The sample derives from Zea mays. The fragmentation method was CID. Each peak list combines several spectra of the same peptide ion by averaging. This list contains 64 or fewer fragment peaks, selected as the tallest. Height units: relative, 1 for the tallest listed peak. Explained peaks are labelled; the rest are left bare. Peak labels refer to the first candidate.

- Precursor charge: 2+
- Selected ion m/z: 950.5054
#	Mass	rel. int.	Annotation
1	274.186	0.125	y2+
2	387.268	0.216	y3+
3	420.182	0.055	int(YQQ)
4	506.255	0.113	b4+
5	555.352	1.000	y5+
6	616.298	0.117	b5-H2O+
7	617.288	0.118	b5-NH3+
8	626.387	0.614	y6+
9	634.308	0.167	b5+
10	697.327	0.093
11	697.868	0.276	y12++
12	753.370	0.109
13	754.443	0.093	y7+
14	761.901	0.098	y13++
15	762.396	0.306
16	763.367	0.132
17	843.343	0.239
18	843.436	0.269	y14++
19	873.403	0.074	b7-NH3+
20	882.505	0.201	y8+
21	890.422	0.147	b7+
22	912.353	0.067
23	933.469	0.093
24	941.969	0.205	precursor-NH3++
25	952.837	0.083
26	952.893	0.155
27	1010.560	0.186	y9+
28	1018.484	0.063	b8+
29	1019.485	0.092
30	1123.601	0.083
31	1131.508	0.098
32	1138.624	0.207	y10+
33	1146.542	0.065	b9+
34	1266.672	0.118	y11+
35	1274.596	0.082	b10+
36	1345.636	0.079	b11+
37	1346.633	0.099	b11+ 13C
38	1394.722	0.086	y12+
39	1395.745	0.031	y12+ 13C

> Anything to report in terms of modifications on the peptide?
The answer is no.

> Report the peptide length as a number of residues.
16 residues.

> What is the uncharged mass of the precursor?
The value is 1898.996 Da, the product of (m/z − 1.00728) and 2.

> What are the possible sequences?
TIYQQQQQQQAPALVR (prob. 99%)

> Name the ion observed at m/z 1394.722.
The m/z 1394.722 peak is y12+, meaning the last 12 residues (QQQQQQAPALVR), charge 1+.

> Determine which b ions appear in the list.
b4, b5, b7, b8, b9, b10 and b11.